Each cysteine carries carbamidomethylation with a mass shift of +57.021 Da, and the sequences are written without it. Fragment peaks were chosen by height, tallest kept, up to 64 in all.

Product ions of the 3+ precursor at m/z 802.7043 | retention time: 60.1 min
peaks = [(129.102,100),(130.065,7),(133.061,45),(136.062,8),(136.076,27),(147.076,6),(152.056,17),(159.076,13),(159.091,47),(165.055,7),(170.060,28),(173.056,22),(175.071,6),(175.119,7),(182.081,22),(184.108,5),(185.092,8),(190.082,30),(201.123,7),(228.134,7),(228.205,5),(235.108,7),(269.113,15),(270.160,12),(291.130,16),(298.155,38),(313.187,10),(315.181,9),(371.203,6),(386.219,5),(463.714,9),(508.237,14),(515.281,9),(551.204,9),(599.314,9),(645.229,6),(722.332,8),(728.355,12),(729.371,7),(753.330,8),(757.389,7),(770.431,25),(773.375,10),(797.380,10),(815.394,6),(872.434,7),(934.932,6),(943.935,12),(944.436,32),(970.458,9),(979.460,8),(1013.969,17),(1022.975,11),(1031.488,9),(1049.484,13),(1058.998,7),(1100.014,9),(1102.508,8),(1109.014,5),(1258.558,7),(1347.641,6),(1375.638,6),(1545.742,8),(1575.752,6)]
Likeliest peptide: RVDVEESEASSSVSISHSASATGN
Reliability: 99%
Calculated monoisotopic mass: 2405.0943 Da | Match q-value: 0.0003 | From protein: Lamin-B1 (LMNB1, P20700) | Position in protein: 418-441 | Organism: Homo sapiens | Observed mass: 2405.091 Da | Cleavage: one end was not made by the enzyme
Fragment matches:
* 133.061 = y1+
* 190.082 = y2+
* 291.130 = y3+
* 1031.488 = y11+
* 371.203 = b3+
* 599.314 = b5+
* 728.355 = b6+
* 815.394 = b7+
* 944.436 = b8+
* 508.237 = b9++
* 1102.508 = b10+
* 1375.638 = b13+
* 1575.752 = b15+
* 943.935 = b18++
* 979.460 = b19++
* 1022.975 = b20++
* 1109.014 = b22++
* 173.056 = y2-NH3+
* 797.380 = b7-H2O+
* 463.714 = b8-H2O++
* 1258.558 = b12-H2O+
* 934.932 = b18-H2O++
* 970.458 = b19-H2O++
* 1013.969 = b20-H2O++
* 1049.484 = b21-H2O++
* 1100.014 = b22-H2O++
* 1347.641 = a13+

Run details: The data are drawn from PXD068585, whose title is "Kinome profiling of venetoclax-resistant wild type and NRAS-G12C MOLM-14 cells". The origin of the sample is Homo sapiens. Recorded for this sample: strain: MOLM-14; material: cells; genotype: NRAS G12C; extract: multiplexed kinase inhibitor bead enrichment. The peptides result from digestion with trypsin. These are HCD spectra acquired on Q Exactive HF.